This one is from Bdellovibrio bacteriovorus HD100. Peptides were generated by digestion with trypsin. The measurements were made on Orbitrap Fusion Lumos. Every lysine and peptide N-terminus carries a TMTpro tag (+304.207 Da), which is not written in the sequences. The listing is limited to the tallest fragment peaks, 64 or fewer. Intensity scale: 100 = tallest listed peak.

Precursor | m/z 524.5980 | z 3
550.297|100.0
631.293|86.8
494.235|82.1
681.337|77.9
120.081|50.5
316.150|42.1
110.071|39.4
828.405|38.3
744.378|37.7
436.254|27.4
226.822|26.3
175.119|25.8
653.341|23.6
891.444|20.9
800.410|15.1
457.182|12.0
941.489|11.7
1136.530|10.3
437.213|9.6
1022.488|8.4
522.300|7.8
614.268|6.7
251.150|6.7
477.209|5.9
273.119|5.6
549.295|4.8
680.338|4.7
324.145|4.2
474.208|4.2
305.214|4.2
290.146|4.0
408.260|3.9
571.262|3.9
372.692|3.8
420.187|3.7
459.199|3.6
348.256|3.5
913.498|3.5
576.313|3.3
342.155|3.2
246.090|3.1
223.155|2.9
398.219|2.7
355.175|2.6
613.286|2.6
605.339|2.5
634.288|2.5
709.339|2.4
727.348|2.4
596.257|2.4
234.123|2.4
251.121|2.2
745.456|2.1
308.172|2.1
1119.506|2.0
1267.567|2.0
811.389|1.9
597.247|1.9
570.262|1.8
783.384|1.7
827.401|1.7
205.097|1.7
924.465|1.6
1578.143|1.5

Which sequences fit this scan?
MNMFLHGFDR
Confidence: confident, 99%

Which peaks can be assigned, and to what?
imm H 110.071
imm F 120.081
y1 175.119
internal-GF 205.097
internal-LH-CO 223.155
internal-NM 246.090
internal-LH 251.150
y2-NH3 273.119
y2 290.146
cleaved tag 305.214
internal-LHG 308.172
y5^2+ 316.150
internal-HGF 342.155
y6^2+ 372.692
internal-FLH 398.219
a1 408.260
y3-NH3 420.187
b1 436.254
y3 437.213
internal-HGFD 457.182
y4-NH3 477.209
y4 494.235
a2 522.300
b2 550.297
y5-H2O 613.286
y5-NH3 614.268
y5 631.293
a3 653.341
b3 681.337
y6-NH3 727.348
y6 744.378
a4 800.410
b4 828.405
y7 891.444
a5 913.498
b5-NH3 924.465
b5 941.489
y8 1022.488
y9-NH3 1119.506
y9 1136.530

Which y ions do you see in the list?
y1, y2, y3, y4, y5, y6, y7, y8 and y9.

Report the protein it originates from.
site-specific DNA-methyltransferase (adenine-specific) (hsdM, Q6MH61), residues 249 to 258.